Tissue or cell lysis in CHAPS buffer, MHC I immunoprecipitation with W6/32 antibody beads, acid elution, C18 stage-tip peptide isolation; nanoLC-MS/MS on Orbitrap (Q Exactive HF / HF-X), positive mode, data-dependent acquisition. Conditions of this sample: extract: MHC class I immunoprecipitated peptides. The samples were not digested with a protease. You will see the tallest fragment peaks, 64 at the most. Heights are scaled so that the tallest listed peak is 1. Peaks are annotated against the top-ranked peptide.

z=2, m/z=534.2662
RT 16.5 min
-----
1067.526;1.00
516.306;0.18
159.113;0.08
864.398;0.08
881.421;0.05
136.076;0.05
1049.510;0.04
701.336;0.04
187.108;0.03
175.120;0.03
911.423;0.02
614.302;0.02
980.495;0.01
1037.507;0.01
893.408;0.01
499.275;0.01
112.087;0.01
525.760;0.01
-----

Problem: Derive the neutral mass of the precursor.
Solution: That works out to 1066.518 Da: (m/z − 1.00728) × 2.

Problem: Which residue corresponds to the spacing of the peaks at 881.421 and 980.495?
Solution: Delta = 99.074; match: valine (V) (residue mass 99.068).

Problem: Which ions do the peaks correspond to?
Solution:
| m/z | ion |
|---|---|
| 175.120 | y1 |
| 516.306 | y4 |
| 881.421 | y7 |
| 980.495 | y8 |
| 187.108 | b2 |
| 893.408 | b8 |
| 499.275 | y4-NH3 |
| 614.302 | y5-NH3 |
| 701.336 | y6-NH3 |
| 864.398 | y7-NH3 |
| 159.113 | a2 |
| 525.760 | parent-NH3++ |
| 1067.526 | parent |
| 112.087 | immonium R-NH3 |
| 136.076 | immonium Y |

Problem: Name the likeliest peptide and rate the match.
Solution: SVYSDGQRR
Match confidence: very strong